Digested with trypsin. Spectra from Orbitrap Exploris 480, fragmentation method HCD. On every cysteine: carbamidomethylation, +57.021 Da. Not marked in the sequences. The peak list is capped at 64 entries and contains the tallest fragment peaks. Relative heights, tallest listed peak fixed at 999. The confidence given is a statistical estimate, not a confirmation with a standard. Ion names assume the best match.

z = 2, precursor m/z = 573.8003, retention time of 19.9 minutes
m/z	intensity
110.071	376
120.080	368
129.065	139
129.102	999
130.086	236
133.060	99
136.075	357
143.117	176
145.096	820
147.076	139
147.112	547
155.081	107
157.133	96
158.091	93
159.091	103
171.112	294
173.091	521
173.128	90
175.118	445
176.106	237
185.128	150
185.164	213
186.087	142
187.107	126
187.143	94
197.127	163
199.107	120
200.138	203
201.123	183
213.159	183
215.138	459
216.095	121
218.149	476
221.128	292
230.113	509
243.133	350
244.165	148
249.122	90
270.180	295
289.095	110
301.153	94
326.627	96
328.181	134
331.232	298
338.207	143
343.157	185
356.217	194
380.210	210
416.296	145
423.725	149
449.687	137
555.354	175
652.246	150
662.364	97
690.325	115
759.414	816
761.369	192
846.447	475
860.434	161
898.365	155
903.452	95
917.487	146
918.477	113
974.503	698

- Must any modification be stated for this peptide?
  No, nothing to report.

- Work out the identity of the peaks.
  145.096 a2; 155.081 b2-H2O; 158.091 y1-NH3; 173.091 b2; 175.118 y1; 216.095 internal-GAS; 230.113 b3; 301.153 b4; 380.210 y6++; 416.296 y3; 423.725 y7++; 662.364 y5; 759.414 y6; 846.447 y7; 917.487 y8; 974.503 y9

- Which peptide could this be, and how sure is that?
  TAGASPMDIKR, probability 0.99

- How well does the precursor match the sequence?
  The calculated value is m/z 573.8004, and the resulting error is -0.2 ppm.

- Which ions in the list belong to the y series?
  y1, y3, y5, y6, y7, y8 and y9.

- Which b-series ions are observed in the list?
  b2, b3 and b4.

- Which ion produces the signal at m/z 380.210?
  The peak at m/z 380.210 is assigned to y6++, which represents the last 6 residues (PMDIKR), charge 2+.